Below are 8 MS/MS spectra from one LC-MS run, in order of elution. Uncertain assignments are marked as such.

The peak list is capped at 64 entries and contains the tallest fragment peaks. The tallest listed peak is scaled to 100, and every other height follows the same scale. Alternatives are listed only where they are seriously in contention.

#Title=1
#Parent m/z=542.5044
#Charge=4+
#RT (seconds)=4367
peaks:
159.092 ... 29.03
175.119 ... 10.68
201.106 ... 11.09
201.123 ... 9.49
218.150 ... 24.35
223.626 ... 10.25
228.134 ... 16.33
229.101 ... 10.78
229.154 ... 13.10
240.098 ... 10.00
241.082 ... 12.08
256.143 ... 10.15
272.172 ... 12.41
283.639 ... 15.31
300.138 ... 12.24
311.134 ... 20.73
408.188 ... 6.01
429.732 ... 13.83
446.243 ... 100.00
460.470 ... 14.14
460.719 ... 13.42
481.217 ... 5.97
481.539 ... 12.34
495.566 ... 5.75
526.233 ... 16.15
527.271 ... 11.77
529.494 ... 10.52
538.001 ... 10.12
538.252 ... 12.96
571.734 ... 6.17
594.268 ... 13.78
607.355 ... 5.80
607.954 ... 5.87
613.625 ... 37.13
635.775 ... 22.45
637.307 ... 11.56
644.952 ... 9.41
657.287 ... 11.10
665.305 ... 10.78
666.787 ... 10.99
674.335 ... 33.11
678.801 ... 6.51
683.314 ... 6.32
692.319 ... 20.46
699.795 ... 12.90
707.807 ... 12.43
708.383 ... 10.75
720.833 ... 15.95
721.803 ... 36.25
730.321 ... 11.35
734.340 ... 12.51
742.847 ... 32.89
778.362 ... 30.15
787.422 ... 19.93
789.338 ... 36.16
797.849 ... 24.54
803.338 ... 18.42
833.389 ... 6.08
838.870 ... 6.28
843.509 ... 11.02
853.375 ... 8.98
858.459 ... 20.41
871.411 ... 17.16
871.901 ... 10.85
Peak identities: none made
Call: none found

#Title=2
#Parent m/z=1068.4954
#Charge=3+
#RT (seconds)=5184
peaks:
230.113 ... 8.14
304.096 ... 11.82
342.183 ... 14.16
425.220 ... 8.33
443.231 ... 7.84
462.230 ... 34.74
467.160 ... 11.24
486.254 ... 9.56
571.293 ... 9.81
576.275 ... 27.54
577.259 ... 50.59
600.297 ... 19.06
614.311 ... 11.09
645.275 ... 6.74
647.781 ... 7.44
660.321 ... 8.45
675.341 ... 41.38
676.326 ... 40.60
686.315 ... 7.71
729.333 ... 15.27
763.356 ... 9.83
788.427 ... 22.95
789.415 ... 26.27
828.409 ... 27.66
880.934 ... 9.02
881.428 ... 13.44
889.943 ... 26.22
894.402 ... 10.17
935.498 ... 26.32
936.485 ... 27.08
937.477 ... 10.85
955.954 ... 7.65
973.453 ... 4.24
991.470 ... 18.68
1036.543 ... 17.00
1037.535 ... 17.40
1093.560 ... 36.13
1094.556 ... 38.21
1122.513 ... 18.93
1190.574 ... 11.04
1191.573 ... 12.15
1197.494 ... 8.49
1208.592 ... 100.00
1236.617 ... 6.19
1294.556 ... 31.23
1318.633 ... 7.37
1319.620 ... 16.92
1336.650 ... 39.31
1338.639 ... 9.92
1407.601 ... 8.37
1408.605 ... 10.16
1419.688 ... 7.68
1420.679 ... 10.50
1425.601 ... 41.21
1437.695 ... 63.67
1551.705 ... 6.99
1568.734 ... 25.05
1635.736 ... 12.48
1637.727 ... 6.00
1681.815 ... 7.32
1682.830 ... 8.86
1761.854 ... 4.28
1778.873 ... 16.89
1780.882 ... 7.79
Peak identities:
462.230  y4
576.275  y5 +N
675.341  y6 +V
788.427  y7 +I
935.498  y8 +F
1036.543  y9 +T
1093.560  y10 +G
1208.592  y11 +N[Deamidated]
1336.650  y12 +Q
1437.695  y13 +T
1568.734  y14 +M
1681.815  y15 +L
1778.873  y16 +P
889.943  y16++
486.254  b4
614.311  b5 +Q
729.333  b6 +D
828.409  b7 +V
991.470  b8 +Y
1122.513  b9 +M
1294.556  b11 +GD
647.781  b11++
1425.601  b12 +M
1635.736  b14 +PL
1190.574  y11-H2O
1191.573  y11-NH3
1318.633  y12-H2O
1319.620  y12-NH3
660.321  y12-NH3++
1419.688  y13-H2O
1420.679  y13-NH3
1551.705  y14-NH3
1761.854  y16-NH3
880.934  y16-H2O++
881.428  y16-NH3++
973.453  b8-H2O
1407.601  b12-H2O
230.113  internal TQ
304.096  internal MGD
342.183  internal MPL
443.231  internal PLMT
467.160  internal YMGD
571.293  internal PLMTQ
686.315  internal PLMTQN[Deamidated]
1094.556  y10 M+1
1408.605  b12-H2O M+1
1682.830  y15 M+1
Call: DIKEQDVYMGDMPLMTQN[Deamidated]GTFIVNGTER
ID confidence: moderate
Competing matches: DIKEQDVYMGDMPLMTQNGTFIVN[Deamidated]GTER [very low]
Too few site-determining ions to place the modification firmly.
Species: Paracoccus denitrificans

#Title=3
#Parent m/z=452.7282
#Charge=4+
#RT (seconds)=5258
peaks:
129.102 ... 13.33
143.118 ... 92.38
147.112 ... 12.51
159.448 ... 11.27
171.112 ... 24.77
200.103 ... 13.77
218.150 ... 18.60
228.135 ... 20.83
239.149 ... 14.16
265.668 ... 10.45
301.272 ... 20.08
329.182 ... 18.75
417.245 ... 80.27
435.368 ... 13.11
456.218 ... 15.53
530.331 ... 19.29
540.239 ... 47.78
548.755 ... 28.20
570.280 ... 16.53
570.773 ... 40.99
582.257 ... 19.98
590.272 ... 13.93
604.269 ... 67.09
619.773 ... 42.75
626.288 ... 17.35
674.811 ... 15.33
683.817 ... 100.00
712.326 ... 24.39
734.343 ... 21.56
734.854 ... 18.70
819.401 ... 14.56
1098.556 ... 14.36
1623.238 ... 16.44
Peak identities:
147.112  y1 +K
218.150  y2 +A
417.245  y4 +AQ
530.331  y5 +L
265.668  y5++
570.773  y10++
683.817  y12++ +PE
734.343  y13++ +T
819.401  y15++ +GI
171.112  b2 +VA
228.135  b3 +G
129.102  y1-H2O
329.182  y3-NH3
626.288  y11-H2O++
674.811  y12-H2O++
143.118  a2
200.103  internal QA
Call: VAGITPEIMEQALAQAK + a calcium ion in place of two protons (+37.947 Da) (site open)
ID confidence: high
Species: Paracoccus denitrificans

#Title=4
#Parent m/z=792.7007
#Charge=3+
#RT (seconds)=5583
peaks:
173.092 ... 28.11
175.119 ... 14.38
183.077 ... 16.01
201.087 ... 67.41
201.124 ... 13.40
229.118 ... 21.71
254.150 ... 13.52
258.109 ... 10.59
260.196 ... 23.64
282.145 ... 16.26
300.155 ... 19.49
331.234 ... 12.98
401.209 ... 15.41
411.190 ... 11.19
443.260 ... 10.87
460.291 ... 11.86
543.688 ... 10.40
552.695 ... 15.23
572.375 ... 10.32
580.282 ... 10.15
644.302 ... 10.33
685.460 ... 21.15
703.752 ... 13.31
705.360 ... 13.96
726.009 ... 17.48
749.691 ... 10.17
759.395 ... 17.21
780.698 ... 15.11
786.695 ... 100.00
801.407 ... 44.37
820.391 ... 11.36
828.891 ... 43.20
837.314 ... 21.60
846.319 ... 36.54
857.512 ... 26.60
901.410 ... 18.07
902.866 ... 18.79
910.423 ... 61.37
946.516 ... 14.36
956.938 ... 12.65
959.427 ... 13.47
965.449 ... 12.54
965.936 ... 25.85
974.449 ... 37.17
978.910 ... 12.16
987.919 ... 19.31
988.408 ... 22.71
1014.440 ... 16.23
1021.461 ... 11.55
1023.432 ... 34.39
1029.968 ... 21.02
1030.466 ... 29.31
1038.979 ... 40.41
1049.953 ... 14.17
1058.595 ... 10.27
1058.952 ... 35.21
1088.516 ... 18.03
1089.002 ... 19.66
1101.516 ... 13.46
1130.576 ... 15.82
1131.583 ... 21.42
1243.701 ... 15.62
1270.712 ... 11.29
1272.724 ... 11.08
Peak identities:
260.196  y2 +LK
331.234  y3 +A
572.375  y6 +LGA
685.460  y7 +I
857.512  y9 +GD
1272.724  y14
828.891  y18++
910.423  y19++ +Y
974.449  y20++ +Q
1038.979  y21++ +E
1088.516  y22++ +V
726.009  y22+++
749.691  y23+++ +A
201.087  b2 +EA
300.155  b3 +V
901.410  y19-H2O++
965.449  y20-H2O++
965.936  y20-NH3++
1029.968  y21-H2O++
1030.466  y21-NH3++
183.077  b2-H2O
282.145  b3-H2O
411.190  b4-H2O
173.092  a2
786.695  p-H2O+++
201.124  internal SL
229.118  internal VE
258.109  internal EQ
Call: EAVEQYGSSDSGASLGDILGAALK and a calcium ion in place of two protons (+37.947 Da), position not fixed by the fragments
ID confidence: low

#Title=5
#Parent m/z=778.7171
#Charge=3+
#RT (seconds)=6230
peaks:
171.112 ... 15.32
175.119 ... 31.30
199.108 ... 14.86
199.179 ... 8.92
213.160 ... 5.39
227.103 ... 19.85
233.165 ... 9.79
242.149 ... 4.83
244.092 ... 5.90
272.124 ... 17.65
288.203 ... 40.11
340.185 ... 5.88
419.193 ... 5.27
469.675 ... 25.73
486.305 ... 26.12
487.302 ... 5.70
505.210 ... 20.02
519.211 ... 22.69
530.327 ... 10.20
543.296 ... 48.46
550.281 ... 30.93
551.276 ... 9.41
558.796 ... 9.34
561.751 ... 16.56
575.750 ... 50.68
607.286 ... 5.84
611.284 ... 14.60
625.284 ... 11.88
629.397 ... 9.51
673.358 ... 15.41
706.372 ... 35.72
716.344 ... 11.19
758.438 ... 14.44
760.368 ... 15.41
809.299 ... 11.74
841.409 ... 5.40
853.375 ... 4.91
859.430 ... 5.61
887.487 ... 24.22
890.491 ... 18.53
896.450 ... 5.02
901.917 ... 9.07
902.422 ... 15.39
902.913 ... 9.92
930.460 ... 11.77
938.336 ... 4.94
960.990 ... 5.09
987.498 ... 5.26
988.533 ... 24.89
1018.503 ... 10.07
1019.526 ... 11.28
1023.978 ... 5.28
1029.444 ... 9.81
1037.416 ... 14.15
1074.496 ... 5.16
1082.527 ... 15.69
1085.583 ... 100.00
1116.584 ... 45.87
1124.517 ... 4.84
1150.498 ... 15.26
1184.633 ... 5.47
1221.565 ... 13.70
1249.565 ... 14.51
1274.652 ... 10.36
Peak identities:
175.119  y1 +R
288.203  y2 +I
530.327  y4 +IE
629.397  y5 +V
758.438  y6 +E
887.487  y7 +E
988.533  y8 +T
1085.583  y9 +P
543.296  y9++
1184.633  y10 +V
896.450  y15++
1082.527  y18++ +EDQ
171.112  b2 +GI
809.299  b7
938.336  b8 +E
1037.416  b9 +V
1150.498  b10 +L
1249.565  b11 +V
1221.565  a11
Call: GIEDQIDEVLVPTEEVIEIR plus a calcium ion in place of two protons (+37.947 Da), site not determined
ID confidence: high
Species: Paracoccus denitrificans

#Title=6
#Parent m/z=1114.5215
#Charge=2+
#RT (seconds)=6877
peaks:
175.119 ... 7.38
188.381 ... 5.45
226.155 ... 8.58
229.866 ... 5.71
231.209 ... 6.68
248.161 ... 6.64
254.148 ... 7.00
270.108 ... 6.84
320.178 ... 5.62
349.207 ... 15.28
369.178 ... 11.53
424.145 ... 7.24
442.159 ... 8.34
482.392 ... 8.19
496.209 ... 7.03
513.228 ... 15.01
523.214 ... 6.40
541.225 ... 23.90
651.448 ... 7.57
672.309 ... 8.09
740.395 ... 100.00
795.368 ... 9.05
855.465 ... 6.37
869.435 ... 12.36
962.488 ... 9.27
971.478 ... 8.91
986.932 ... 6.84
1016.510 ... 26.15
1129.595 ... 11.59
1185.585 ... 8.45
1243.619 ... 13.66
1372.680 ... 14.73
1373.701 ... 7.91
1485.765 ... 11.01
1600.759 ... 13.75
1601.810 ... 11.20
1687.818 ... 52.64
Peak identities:
248.161  y2 +TK
349.207  y3 +T
740.395  y6 +PFF
869.435  y7 +E
1016.510  y8 +F
1129.595  y9 +L
1243.619  y10 +N
1372.680  y11 +E
1485.765  y12 +L
1687.818  y14 +SD
442.159  b5
541.225  b6 +V
962.488  y17-NH3++
424.145  b5-H2O
523.214  b6-H2O
513.228  a6
254.148  internal PGV
270.108  internal N[Deamidated]GP
Call: DN[Deamidated]GPGVSDLENLFEPFFTTK
ID confidence: high
Modified residues: deamidation on N2; Explained intensity: 69%; Species: Paracoccus denitrificans

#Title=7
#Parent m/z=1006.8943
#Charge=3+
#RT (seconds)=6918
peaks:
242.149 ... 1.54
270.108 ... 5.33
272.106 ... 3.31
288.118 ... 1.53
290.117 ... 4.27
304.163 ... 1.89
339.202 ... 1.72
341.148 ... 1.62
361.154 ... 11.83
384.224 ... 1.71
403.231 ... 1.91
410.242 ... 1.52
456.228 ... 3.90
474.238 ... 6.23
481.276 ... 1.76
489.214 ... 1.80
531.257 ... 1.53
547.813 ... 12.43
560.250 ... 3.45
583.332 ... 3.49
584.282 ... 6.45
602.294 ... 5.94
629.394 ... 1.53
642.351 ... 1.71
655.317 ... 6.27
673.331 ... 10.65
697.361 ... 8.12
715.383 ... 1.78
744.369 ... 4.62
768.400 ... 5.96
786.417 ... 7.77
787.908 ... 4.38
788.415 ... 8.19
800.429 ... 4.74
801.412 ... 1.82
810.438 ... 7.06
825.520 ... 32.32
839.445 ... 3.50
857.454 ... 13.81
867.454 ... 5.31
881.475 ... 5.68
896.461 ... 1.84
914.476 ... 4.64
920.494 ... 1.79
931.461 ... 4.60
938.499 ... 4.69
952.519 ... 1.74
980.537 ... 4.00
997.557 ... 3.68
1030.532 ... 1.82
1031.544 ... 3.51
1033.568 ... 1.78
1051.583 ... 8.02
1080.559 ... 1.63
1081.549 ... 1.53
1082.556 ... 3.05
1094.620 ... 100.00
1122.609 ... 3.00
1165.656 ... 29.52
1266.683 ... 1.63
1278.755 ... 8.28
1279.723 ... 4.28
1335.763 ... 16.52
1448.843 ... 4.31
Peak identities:
304.163  y2 +ER
403.231  y3 +V
629.394  y5 +LL
825.520  y7 +PV
1094.620  y10 +PGD
547.813  y10++
1165.656  y11 +A
583.332  y11++
1335.763  y13 +GL
1448.843  y14 +L
290.117  b3 +ASM
361.154  b4 +A
474.238  b5 +I
531.257  b6 +G
602.294  b7 +A
673.331  b8 +A
786.417  b9 +L
857.454  b10 +A
914.476  b11 +G
980.537  y9-NH3
272.106  b3-H2O
456.228  b5-H2O
584.282  b7-H2O
655.317  b8-H2O
768.400  b9-H2O
839.445  b10-H2O
896.461  b11-H2O
1080.559  b13-H2O
242.149  internal AIG
270.108  internal PGD
288.118  internal ASE
339.202  internal GLAP
341.148  internal APGD
Call: ASMAIGAALAGP[Oxidation]ALASEALGLAPGDPVLLVER with an M+1 precursor
ID confidence: high
Modified residues: oxidation on P12; Explained intensity: 73%; Species: Paracoccus denitrificans

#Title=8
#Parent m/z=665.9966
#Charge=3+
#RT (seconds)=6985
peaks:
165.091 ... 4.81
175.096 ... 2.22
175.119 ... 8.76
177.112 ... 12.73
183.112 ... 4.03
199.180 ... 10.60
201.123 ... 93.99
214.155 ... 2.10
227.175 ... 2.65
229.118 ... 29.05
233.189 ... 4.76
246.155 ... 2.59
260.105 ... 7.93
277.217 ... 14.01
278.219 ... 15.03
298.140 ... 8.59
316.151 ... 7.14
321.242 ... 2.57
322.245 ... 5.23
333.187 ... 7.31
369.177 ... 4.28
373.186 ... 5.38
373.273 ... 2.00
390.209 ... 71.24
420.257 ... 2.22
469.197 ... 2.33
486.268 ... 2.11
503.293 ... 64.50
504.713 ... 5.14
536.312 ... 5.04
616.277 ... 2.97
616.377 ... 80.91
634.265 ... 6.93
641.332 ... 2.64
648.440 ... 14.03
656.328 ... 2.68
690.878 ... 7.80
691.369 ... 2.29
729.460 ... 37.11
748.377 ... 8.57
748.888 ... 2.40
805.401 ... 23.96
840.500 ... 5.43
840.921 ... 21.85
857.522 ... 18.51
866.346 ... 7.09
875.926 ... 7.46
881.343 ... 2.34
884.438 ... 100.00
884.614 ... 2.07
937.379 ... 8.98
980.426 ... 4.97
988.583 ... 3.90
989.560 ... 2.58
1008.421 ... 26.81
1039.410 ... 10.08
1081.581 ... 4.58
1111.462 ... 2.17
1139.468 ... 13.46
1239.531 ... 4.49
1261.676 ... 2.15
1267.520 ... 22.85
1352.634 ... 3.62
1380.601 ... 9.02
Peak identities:
175.119  y1 +R
246.155  y2 +A
333.187  y3 +S
390.209  y4 +G
503.293  y5 +L
616.377  y6 +I
729.460  y7 +I
857.522  y8 +Q
641.332  y12++
748.377  y14++ +DV
805.401  y15++ +N
840.921  y16++ +A
884.438  y17++ +S
229.118  b2 +DL
316.151  b3 +S
866.346  b8
937.379  b9 +A
1008.421  b10 +A
1139.468  b11 +M
1267.520  b12 +Q
1380.601  b13 +I
373.186  y4-NH3
486.268  y5-NH3
840.500  y8-NH3
420.257  y8-H2O++
875.926  y17-NH3++
298.140  b3-H2O
369.177  b4-H2O
201.123  a2
980.426  a10
1111.462  a11
1239.531  a12
199.180  internal II-CO
227.175  internal II
260.105  internal MQ
Call: DLSANDVEAAMQIILGSAR, carrying a sodium ion in place of a proton (+21.982 Da) at an undetermined site
ID confidence: high
Species: Paracoccus denitrificans

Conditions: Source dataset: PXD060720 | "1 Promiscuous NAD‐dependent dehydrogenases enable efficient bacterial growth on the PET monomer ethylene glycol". The sample comes from Paracoccus denitrificans SD1. Cell pellets lysed in detergent with heat and sonication, reduced (TCEP), alkylated (iodoacetamide), SP3 cleanup and tryptic digest, C18 desalting; nanoLC C18 reversed-phase, Orbitrap, data-independent acquisition. Sample conditions: material: cells. Proteins were subjected to digestion with trypsin. Data were collected with HCD fragmentation on Orbitrap Exploris 480.